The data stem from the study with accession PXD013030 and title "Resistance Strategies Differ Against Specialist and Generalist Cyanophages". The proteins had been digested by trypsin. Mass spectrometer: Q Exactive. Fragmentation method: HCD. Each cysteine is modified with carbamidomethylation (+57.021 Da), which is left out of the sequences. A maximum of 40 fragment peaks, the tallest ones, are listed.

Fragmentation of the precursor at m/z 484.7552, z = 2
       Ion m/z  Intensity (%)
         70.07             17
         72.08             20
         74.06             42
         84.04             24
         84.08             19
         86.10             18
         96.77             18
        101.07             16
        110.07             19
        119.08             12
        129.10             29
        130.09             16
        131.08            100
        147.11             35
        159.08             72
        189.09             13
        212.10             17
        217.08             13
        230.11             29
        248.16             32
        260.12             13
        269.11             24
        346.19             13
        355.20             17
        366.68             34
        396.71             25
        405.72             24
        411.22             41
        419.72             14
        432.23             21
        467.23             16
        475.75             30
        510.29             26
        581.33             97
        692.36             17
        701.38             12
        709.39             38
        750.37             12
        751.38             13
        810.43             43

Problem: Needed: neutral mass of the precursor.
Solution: (m/z − 1.00728) × 2 = 967.496 Da.

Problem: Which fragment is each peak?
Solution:
- 147.11: y1 +K
- 248.16: y2 +T
- 411.22: y3 +Y
- 510.29: y4 +V
- 581.33: y5 +A
- 709.39: y6 +Q
- 355.20: y6^2
- 810.43: y7 +T
- 405.72: y7^2
- 159.08: b2 +SA
- 260.12: b3 +T
- 129.10: y1-H2O
- 130.09: y1-NH3
- 692.36: y6-NH3
- 346.19: y6-H2O^2
- 396.71: y7-H2O^2
- 432.23: y8-H2O^2
- 131.08: a2
- 475.75: precursor-H2O^2
- 212.10: internal TQ-H2O
- 230.11: internal TQ
- 72.08: V immonium
- 74.06: T immonium
- 84.04: Q-NH3 immonium
- 84.08: K-NH3 immonium
- 101.07: Q immonium

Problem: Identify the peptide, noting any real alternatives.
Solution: SATQAVYTK
How sure: 99%

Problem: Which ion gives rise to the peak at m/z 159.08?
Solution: The m/z 159.08 peak is b2, meaning the first 2 residues (SA), charge 1+.

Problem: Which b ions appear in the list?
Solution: b2 and b3.

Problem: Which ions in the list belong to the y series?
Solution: y1, y2, y3, y4, y5, y6 and y7.

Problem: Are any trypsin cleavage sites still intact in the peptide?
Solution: There are none.